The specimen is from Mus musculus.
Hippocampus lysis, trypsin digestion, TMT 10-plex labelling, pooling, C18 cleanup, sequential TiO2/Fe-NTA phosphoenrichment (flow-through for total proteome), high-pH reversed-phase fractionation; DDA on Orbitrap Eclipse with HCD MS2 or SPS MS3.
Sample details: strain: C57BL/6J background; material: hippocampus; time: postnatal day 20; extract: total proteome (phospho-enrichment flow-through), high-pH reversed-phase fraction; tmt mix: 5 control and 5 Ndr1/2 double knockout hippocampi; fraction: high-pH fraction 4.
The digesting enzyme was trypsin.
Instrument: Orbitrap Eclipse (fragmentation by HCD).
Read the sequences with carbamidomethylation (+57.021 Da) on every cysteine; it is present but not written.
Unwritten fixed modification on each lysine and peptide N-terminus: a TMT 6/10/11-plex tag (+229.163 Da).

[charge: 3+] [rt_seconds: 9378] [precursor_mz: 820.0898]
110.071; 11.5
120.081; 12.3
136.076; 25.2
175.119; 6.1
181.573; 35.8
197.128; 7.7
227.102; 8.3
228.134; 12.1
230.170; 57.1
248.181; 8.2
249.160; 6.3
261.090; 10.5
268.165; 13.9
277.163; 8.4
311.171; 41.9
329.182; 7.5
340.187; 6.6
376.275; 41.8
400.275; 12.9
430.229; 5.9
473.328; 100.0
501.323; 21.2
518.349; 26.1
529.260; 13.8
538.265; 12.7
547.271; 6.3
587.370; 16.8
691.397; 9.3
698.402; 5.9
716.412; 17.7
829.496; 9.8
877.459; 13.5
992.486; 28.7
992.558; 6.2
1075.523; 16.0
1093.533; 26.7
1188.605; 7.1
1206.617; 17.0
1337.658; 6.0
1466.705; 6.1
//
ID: GITW[Trp->Kynurenin]GEDTLMEYLENPK
Reliability: 90%
Elemental formula: C104[13C]8H174N22[15N]2O35S | Monoisotopic mass: 2457.2503 Da | Error: -1.1 ppm | Share of listed intensity explained: 64% | Bonds covered: 14 of 16 | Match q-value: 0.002 | Source protein: Cytochrome c, somatic (Cycs, P62897) | Protein positions: 57-73 | Measured neutral mass: 2457.248 Da | Order not fixed by the main ion series: G1-I2, G5-E6
Peaks accounted for: 136.076 = imm. Y; 230.170 = tag ion; 261.090 = internal ME; 376.275 = y1; 400.275 = b2; 473.328 = y2; 501.323 = b3; 587.370 = y3; 691.397 = b4; 698.402 = y4-H2O; 716.412 = y4; 829.496 = y5; 877.459 = b6; 992.486 = b7; 992.558 = y6; 1075.523 = b8-H2O; 1093.533 = b8; 1188.605 = b9-H2O; 1206.617 = b9; 1337.658 = b10; 1466.705 = b11